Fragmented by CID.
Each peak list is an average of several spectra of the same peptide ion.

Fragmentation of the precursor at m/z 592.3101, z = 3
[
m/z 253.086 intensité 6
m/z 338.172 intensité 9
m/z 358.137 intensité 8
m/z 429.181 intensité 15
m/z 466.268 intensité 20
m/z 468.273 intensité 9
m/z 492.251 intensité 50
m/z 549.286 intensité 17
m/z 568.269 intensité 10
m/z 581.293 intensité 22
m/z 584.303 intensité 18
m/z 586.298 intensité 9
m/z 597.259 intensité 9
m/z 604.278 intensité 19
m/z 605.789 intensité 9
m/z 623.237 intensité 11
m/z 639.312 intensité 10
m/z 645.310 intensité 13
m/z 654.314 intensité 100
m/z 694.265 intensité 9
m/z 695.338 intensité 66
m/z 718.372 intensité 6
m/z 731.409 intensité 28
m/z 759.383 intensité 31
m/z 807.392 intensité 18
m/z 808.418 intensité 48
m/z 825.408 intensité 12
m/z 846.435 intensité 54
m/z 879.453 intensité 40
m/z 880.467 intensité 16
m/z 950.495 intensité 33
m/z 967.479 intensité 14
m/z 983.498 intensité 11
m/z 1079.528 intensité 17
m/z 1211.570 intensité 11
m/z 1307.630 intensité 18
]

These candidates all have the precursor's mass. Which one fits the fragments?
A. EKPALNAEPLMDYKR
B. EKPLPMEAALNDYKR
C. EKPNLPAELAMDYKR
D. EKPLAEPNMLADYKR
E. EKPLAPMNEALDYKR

B
For the b and y ions, the match counts are 5 for A, 14 for B, 4 for C, 7 for D and 6 for E.

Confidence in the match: 99%
Peak identities: 466.268 (y3), 581.293 (y4), 695.338 (y5), 808.418 (y6), 879.453 (y7), 950.495 (y8), 1079.528 (y9), 605.789 (y10²⁺), 1307.630 (y11), 654.314 (y11²⁺), 759.383 (y13²⁺), 549.286 (y14³⁺), 468.273 (b4), 825.408 (b7), 967.479 (b9), 645.310 (y11-H2O²⁺), 338.172 (b3-NH3), 807.392 (b7-H2O), 586.298 (precursor-H2O³⁺), 358.137 (int. PME), 568.269 (int. PLPME), 639.312 (int. PLPMEA), 880.467 (y7 isotope)